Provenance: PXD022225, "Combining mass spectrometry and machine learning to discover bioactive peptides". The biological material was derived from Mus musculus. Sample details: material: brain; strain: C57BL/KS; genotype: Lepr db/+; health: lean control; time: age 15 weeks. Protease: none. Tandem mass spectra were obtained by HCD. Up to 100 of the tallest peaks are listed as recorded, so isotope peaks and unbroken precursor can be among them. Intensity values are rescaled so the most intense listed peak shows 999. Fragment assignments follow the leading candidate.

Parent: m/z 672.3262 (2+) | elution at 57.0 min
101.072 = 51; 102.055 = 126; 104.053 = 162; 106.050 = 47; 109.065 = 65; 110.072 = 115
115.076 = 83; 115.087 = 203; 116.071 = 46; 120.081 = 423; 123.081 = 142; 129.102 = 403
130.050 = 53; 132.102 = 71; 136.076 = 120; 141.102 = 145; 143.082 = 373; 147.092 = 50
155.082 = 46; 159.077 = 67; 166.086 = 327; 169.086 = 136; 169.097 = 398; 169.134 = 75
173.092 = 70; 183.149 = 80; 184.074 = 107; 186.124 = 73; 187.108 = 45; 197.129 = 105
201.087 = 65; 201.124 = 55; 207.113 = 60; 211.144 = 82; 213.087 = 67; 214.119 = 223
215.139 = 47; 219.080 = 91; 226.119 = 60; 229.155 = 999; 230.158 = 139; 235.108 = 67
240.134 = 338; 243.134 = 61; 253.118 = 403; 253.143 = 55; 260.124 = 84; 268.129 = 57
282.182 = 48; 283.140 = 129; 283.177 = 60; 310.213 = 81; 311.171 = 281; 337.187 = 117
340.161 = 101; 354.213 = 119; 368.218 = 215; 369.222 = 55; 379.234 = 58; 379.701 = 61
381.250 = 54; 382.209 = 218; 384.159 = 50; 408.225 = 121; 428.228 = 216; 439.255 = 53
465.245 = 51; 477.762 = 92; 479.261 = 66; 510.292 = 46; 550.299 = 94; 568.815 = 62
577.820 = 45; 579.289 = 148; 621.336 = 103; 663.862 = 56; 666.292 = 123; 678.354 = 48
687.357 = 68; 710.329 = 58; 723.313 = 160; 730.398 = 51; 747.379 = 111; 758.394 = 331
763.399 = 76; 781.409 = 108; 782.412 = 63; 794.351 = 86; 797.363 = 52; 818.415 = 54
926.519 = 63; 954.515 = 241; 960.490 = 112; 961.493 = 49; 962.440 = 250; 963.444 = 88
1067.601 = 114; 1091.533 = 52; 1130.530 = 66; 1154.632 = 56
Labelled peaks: 166.086 -> y1, 253.118 -> y2, 384.159 -> y3, 666.292 -> y6, 723.313 -> y7, 794.351 -> y8, 962.440 -> y10, 1130.530 -> y12, 143.082 -> b2, 214.119 -> b3, 311.171 -> b4, 382.209 -> b5, 479.261 -> b6, 550.299 -> b7, 621.336 -> b8, 678.354 -> b9, 960.490 -> b12, 1091.533 -> b13, 235.108 -> y2-H2O, 115.087 -> a2, 186.124 -> a3, 283.177 -> a4, 354.213 -> a5, 226.119 -> int AGP, 240.134 -> int AAP, 283.140 -> int PGQ, 337.187 -> int APAP, 340.161 -> int GPGQ, 408.225 -> int PAPAA, 465.245 -> int PAPAAG, 101.072 -> Imm-Q, 104.053 -> Imm-M, 120.081 -> Imm-F, 961.493 -> b12 13C, 963.444 -> y10 13C
Suggested sequence: AAAPAPAAGPGQMSF (near certain, 99%)
Mods: none | Formula: C59H90N16O18S | Calculated mass: 1342.6340 Da | Precursor error: +2.9 ppm | Bonds covered: 11 of 14 | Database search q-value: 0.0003 | Source protein: ATP synthase F(1) complex subunit delta, mitochondrial (Atp5f1d, Q9D3D9) | Species: Mus musculus | Residues whose order the peaks leave open: P10-Q12